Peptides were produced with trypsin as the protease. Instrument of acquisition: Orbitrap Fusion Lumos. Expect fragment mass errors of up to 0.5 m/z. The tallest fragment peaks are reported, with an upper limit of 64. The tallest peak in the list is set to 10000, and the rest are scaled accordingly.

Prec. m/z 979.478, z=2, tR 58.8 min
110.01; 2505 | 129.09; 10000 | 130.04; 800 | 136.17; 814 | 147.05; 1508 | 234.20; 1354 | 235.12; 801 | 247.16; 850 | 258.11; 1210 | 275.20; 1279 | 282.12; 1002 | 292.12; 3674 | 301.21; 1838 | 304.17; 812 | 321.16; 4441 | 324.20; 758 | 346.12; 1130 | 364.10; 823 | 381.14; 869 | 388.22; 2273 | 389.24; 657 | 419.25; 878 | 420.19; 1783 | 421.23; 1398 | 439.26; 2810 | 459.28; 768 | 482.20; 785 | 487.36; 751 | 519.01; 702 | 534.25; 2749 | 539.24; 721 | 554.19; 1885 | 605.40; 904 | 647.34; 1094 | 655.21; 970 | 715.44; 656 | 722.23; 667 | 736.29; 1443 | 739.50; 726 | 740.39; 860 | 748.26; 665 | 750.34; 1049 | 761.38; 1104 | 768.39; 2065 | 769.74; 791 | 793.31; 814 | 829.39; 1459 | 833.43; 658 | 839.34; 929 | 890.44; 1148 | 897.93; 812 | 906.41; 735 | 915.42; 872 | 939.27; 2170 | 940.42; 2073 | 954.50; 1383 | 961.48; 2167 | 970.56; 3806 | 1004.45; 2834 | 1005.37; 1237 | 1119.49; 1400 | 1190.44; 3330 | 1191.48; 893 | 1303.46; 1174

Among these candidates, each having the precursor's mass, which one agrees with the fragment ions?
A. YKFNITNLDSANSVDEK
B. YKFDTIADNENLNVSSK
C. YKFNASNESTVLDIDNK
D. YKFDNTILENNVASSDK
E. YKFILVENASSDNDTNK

YKFDTIADNENLNVSSK, candidate B.

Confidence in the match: 99%
Fragment ions:
y1-H2O: 129.09
y1: 147.05
y2: 234.20
b2-NH3: 275.20
b2: 292.12
y3-NH3: 304.17
y3: 321.16
y4: 420.19
b3: 439.26
y5: 534.25
b4: 554.19
y6: 647.34
b5: 655.21
a6: 740.39
b6-H2O: 750.34
y7: 761.38
b6: 768.39
b13 2+: 769.74
b7: 839.34
y8: 890.44
b16 2+: 906.41
b8: 954.50
prec-H2O 2+: 970.56
y9: 1004.45
y9 isotope: 1005.37
y10: 1119.49
y11: 1190.44
y11 isotope: 1191.48